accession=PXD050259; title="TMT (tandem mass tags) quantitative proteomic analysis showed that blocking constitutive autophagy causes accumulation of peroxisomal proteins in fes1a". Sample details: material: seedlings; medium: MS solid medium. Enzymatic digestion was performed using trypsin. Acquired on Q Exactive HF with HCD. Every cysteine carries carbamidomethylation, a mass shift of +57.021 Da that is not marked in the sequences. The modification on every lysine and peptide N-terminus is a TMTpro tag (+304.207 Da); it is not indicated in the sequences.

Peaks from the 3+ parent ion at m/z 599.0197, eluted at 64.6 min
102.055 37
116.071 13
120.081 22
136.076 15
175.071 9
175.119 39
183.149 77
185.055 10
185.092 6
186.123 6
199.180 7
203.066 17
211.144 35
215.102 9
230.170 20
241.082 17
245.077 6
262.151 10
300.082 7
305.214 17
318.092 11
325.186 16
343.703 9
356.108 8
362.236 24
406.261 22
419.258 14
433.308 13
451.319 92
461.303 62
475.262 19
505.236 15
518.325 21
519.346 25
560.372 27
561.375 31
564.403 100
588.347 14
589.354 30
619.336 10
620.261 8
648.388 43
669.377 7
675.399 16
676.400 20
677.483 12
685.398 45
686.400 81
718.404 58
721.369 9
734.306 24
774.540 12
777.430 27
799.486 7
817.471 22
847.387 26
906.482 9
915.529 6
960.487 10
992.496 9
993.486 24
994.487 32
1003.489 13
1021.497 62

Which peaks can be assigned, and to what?
451.319 is y1 +K, 564.403 is y2 +I, 677.483 is y3 +I, 774.540 is y4 +P, 406.261 is b1 +T, 519.346 is b2 +L, 648.388 is b3 +E, 777.430 is b4 +E, 1021.497 is b6 +ED, 433.308 is y1-H2O, 1003.489 is b6-H2O, 102.055 is imm(E), 305.214 is whole tag

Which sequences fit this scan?
- TLEEEDPIIK (confidence 90%)

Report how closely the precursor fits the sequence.
Calculated m/z: 599.0163; error: +5.6 ppm.

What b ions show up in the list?
b1, b2, b3, b4 and b6.

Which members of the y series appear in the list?
y1, y2, y3 and y4.